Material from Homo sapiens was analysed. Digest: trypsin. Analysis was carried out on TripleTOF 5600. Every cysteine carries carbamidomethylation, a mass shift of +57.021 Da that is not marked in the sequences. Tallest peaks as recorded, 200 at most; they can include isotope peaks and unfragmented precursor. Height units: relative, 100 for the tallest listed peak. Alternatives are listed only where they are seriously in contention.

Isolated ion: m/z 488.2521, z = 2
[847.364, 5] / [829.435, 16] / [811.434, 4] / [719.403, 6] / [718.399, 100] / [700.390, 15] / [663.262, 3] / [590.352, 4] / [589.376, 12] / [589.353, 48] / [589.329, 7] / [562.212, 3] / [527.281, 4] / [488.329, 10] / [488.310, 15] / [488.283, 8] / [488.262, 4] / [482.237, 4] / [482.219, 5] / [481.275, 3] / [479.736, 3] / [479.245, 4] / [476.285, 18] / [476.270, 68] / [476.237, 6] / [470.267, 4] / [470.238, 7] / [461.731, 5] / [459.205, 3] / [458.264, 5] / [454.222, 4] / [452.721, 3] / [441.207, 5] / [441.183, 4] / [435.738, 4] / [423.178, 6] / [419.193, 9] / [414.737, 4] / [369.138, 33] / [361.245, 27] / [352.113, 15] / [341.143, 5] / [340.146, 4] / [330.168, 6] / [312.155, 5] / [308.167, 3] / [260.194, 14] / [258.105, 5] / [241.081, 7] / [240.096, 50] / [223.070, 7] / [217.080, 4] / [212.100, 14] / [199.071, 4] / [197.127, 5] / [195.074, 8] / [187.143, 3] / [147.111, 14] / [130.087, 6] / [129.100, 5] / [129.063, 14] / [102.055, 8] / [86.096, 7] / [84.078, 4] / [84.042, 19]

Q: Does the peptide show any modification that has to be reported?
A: No, none.

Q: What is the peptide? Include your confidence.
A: EQELDTLK
Conf.: 99%
Alternative assignments: none found

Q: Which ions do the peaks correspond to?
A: y1+ at 147.111, y2+ at 260.194, y3+ at 361.245, y4+ at 476.270, y5+ at 589.353, y6+ at 718.399, b2+ at 258.105, y1-H2O+ at 129.100, y1-NH3+ at 130.087, y4-H2O+ at 458.264, y6-H2O+ at 700.390, y7-NH3+ at 829.435, b2-H2O+ at 240.096, b2-NH3+ at 241.081, b3-H2O+ at 369.138, b4-H2O+ at 482.219, a1+ at 102.055, parent-H2O++ at 479.245, parent-NH3++ at 479.736, int. DT-H2O at 199.071, int. DT at 217.080, int. ELDT at 459.205, imm L/I at 86.096, y5+ isotope at 590.352, y6+ isotope at 719.403

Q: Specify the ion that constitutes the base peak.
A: The peak at m/z 718.399 is the ion y6+, which here means the last 6 residues (ELDTLK), charge 1+.